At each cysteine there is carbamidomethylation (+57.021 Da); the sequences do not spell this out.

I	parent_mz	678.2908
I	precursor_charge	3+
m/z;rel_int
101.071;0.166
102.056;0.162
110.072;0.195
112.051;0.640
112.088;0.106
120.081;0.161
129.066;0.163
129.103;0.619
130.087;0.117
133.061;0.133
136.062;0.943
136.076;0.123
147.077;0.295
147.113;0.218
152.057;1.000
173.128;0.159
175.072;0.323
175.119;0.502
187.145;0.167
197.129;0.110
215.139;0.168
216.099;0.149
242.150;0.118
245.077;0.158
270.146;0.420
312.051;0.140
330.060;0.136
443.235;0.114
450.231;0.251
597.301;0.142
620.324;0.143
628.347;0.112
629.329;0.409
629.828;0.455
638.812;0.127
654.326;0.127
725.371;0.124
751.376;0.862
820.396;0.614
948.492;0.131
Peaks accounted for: no ion series assigned
Hits: none found
Observed mass: 2031.851 Da

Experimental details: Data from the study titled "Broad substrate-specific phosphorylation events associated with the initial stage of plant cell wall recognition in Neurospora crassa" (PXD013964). The sample material stems from Neurospora crassa. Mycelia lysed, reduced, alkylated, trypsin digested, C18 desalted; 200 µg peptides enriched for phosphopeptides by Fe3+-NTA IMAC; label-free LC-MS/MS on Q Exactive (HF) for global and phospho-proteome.